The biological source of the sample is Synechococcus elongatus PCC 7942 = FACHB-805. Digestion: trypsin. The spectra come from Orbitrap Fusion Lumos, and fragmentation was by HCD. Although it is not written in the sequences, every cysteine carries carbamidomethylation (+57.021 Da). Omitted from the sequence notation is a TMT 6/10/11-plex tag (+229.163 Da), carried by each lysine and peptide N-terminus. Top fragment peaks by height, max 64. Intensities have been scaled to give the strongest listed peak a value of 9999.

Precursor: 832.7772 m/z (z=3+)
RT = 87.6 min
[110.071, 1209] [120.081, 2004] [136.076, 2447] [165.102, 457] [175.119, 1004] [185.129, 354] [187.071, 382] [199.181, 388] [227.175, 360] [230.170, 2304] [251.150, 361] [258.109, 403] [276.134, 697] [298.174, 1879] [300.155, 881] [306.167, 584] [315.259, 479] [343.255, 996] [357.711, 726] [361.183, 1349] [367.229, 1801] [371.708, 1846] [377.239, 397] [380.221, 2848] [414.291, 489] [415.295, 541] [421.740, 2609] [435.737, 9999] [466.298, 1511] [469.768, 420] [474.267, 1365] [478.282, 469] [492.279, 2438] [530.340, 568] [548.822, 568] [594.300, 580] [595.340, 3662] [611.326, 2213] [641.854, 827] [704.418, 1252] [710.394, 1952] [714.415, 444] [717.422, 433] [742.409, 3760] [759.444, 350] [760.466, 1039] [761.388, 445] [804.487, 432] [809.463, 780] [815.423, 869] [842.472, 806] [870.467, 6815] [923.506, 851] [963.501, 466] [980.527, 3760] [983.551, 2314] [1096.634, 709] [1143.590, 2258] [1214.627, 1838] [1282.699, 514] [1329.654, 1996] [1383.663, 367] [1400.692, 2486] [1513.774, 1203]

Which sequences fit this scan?
1. HVEFQILADAYGNVVHLGER	firm, 99%

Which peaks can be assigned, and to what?
b5++ = 435.737, b5 = 870.467, b4 = 742.409, y9 = 980.527, b3 = 595.340, y13 = 1400.692, imm Y = 136.076, b6++ = 492.279, b6 = 983.551, cleaved tag = 230.170, y10 = 1143.590, y5 = 611.326, imm F = 120.081, y12 = 1329.654, y6 = 710.394, b3++ = 298.174, b4++ = 371.708, y11 = 1214.627, b1 = 367.229, b2 = 466.298, y4 = 474.267, y3 = 361.183, imm H = 110.071, y14 = 1513.774, y1 = 175.119, int. LAD = 300.155, y8 = 923.506, b9++ = 641.854, a5 = 842.472, y7 = 809.463, b7 = 1096.634, int. FQ = 276.134, y5++ = 306.167, y5-NH3 = 594.300, b7++ = 548.822, b9 = 1282.699, y9-NH3 = 963.501, a4 = 714.415, int. ADA = 258.109, int. IL-CO = 199.181, int. AD = 187.071, y13-NH3 = 1383.663, int. HL = 251.150, int. IL = 227.175, int. LA = 185.129

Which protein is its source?
Biotin carboxylase (accC, Q54755), residues 209 to 228.